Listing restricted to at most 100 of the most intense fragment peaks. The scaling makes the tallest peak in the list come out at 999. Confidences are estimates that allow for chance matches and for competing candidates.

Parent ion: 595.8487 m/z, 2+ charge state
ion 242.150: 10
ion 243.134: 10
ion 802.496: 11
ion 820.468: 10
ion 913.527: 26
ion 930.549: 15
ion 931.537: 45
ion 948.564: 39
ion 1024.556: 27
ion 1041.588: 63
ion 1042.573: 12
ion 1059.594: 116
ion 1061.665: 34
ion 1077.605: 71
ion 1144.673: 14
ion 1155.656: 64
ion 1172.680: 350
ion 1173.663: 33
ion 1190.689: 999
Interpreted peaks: y2-H2O 242.150 | b2 243.134 | b6 802.496 | y6 820.468 | b7-H2O 913.527 | y7-H2O 930.549 | b7 931.537 | y7 948.564 | b8-H2O 1041.588 | b8-NH3 1042.573 | b8 1059.594 | p 1190.689
Proposed sequence: ELKRKFEQL 50% or LEKFRKEQI 45%
The fragments do not clearly separate these candidates.

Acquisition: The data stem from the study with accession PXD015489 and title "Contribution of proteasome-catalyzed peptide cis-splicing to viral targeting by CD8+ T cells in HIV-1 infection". Biological source: Homo sapiens. These are peptides measured without any protease digest. The experiment used Orbitrap Fusion Lumos as its mass spectrometer.